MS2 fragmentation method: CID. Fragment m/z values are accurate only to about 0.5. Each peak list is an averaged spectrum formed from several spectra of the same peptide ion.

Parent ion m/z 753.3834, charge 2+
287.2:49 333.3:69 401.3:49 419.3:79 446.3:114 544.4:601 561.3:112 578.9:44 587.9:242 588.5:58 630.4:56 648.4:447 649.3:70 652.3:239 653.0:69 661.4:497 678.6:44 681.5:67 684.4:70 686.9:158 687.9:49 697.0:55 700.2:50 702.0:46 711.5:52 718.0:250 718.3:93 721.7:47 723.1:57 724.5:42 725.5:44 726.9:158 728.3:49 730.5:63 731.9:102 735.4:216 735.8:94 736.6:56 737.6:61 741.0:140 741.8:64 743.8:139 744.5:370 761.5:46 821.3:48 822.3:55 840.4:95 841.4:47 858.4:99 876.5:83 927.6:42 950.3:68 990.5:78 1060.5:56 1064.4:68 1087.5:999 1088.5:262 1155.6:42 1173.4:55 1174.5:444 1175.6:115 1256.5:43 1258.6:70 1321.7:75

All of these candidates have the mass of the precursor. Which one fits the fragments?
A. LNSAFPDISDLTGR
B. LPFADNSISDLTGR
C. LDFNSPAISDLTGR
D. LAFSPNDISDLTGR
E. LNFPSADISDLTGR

Answer: D

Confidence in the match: confident, 99%
Peak assignments: 333.3 y_3, 401.3 b_4-18, 419.3 b_4, 446.3 y_4, 544.4 y_10^2+, 561.3 y_5, 587.9 y_11^2+, 648.4 y_6, 649.3 y_6 isotope, 652.3 y_12-18^2+, 661.4 y_12^2+, 697.0 y_13^2+, 728.3 b_7-17, 744.5 p-18^2+, 761.5 y_7, 840.4 b_8-18, 858.4 b_8, 876.5 y_8, 927.6 b_9-18, 990.5 y_9, 1060.5 b_10, 1087.5 y_10, 1088.5 y_10 isotope, 1155.6 b_11-18, 1174.5 y_11, 1175.6 y_11 isotope, 1321.7 y_12